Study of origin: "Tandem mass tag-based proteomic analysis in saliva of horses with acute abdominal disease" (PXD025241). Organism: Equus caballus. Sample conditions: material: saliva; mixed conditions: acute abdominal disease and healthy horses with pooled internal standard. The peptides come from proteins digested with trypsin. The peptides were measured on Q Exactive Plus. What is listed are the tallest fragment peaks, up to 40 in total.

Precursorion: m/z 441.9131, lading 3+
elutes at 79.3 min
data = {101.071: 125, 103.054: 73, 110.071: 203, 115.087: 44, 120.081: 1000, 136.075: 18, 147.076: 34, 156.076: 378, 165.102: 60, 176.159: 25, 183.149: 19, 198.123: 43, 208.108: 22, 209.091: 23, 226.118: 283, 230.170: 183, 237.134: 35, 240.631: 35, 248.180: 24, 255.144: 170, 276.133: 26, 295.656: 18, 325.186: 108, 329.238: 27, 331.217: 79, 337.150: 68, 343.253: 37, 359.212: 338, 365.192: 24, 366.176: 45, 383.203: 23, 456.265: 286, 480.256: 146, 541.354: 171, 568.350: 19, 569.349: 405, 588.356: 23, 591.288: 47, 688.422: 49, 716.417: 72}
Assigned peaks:
m/z 101.071: imm Q
m/z 110.071: imm H
m/z 120.081: imm F
m/z 156.076: y1
m/z 198.123: QP-CO internal
m/z 226.118: QP internal
m/z 230.170: whole tag
m/z 237.134: y2-H2O
m/z 240.631: y4^2+
m/z 255.144: y2
m/z 276.133: FQ internal
m/z 325.186: PQV internal
m/z 331.217: a1
m/z 359.212: b1
m/z 365.192: y3-H2O
m/z 366.176: y3-NH3
m/z 383.203: y3
m/z 456.265: b2
m/z 480.256: y4
m/z 541.354: a3
m/z 569.349: b3
m/z 591.288: y5-NH3
m/z 688.422: a4
m/z 716.417: b4
Interpretation: [+229.1629]-EPLFQPQVH
Match confidence: very strong
Molecular formula: C59[13C]4H95N14[15N]O16 | Theoretical neutral mass: 1322.7186 Da | Mass error: -0.8 ppm | Share of listed intensity explained: 89% | Termini: one end was not made by the enzyme